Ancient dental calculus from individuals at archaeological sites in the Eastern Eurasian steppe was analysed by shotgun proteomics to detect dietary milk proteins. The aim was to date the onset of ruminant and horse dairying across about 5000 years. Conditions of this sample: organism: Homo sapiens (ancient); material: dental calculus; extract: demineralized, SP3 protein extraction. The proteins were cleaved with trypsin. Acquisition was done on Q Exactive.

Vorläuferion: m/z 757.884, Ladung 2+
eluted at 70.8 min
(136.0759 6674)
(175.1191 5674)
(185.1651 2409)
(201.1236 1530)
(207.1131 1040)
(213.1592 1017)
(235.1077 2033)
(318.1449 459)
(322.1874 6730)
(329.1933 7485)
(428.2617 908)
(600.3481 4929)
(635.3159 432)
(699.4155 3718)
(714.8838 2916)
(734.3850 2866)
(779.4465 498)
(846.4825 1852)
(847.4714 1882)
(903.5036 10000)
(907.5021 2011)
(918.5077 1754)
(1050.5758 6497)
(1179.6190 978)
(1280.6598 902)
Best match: YATEFGFVTAVPGR (0.99)
Modifications: none | Formula: C71H103N17O20 | Monoisotopic mass: 1513.7565 Da | Precursor neutral mass: 1513.753 Da
Assignments:
y1 175.1191
y3 329.1933
y4 428.2617
y6 600.3481
y7 699.4155
y8 846.4825
y9 903.5036
y10 1050.5758
y11 1179.6190
y12 1280.6598
b2 235.1077
b3-H2O 318.1449
a2 207.1131
int. VT 201.1236
imm(Y) 136.0759